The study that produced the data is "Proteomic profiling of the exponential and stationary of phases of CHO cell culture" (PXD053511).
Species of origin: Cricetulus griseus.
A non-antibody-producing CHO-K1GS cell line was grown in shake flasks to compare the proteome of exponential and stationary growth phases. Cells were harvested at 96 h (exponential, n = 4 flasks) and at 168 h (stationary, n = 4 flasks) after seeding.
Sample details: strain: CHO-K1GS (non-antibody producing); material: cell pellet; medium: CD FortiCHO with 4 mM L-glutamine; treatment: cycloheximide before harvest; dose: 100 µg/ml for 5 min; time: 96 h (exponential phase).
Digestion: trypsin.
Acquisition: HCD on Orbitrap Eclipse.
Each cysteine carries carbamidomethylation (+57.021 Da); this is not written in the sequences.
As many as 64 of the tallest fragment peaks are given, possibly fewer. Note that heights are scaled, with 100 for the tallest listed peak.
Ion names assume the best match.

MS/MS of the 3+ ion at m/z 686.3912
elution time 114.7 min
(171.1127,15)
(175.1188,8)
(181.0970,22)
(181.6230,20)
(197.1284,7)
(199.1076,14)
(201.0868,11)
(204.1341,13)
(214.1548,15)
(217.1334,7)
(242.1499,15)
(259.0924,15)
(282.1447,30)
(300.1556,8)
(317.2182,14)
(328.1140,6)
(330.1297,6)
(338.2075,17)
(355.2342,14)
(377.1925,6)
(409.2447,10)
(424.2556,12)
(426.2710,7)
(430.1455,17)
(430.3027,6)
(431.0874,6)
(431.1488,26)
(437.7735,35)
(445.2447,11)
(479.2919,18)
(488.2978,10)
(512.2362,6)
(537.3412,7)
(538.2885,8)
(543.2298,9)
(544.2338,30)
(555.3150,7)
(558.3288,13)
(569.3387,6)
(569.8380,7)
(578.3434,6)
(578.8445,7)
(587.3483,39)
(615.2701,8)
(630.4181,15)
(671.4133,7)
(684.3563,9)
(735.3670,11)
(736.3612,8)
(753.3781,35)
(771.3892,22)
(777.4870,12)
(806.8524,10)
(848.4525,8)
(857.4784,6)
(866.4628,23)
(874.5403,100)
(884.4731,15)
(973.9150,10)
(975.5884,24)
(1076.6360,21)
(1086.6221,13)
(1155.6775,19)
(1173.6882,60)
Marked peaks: 204.1341 = y2 +GK; 317.2182 = y3 +L; 430.3027 = y4 +I; 630.4181 = y6 +SL; 777.4870 = y7 +F; 874.5403 = y8 +P; 437.7735 = y8²⁺; 975.5884 = y9 +T; 488.2978 = y9²⁺; 1076.6360 = y10 +T; 1173.6882 = y11 +P; 587.3483 = y11²⁺; 242.1499 = b2 +QL; 355.2342 = b3 +L; 426.2710 = b4 +A; 555.3150 = b5 +E; 684.3563 = b6 +E; 771.3892 = b7 +S; 884.4731 = b8 +L; 479.2919 = y9-H2O²⁺; 1155.6775 = y11-H2O; 578.3434 = y11-H2O²⁺; 338.2075 = b3-NH3; 409.2447 = b4-NH3; 538.2885 = b5-NH3; 753.3781 = b7-H2O; 866.4628 = b8-H2O; 214.1548 = a2; 171.1127 = int LG; 181.0970 = int PT-H2O; 199.1076 = int PT; 201.0868 = int AE; 259.0924 = int EE; 282.1447 = int PTT-H2O; 300.1556 = int PTT; 330.1297 = int AEE; 445.2447 = int PFSL; 558.3288 = int PFSLI; 671.4133 = int PFSLIL; 578.8445 = y11-H2O²⁺ 13C
Candidate sequences:
- QLLAEESLPTTPFSLILGK (prob. 99%)
Error: +3.0 ppm | Explained intensity: 75% | Bonds covered: 15 of 18 | Precursor neutral mass: 2056.152 Da